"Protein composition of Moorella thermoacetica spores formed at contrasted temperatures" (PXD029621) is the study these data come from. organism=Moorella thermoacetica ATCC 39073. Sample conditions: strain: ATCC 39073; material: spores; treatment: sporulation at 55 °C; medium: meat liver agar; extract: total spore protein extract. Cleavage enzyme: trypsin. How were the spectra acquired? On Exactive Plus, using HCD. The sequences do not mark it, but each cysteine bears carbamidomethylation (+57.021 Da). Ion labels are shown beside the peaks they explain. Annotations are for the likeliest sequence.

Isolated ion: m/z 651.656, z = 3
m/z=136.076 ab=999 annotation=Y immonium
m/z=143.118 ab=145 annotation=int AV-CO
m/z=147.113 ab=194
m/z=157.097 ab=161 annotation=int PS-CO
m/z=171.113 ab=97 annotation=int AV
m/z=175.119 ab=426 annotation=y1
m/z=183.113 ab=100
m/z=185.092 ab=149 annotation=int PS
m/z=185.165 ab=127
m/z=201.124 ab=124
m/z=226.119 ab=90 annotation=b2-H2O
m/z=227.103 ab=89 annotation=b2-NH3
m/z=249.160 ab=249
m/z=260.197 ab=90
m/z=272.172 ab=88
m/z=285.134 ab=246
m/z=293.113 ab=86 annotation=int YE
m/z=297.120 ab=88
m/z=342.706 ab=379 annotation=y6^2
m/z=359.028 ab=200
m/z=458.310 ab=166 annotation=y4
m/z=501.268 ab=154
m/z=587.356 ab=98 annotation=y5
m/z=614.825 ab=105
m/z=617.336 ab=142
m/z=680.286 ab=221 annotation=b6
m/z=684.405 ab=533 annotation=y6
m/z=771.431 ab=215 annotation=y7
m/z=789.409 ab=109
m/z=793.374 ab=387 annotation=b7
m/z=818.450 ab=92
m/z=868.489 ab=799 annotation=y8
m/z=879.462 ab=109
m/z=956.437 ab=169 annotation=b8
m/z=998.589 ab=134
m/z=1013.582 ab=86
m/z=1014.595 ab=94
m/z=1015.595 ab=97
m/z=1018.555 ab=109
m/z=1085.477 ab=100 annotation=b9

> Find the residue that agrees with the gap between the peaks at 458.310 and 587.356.
The gap equals 129.046 and corresponds to glutamate (E), which has a residue mass of 129.043.

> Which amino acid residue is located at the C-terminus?
Arginine, i.e. R.

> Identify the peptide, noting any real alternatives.
KDTGDYIYEPSPEAVLR
Assignment confidence: 99%
Other possibilities: n/a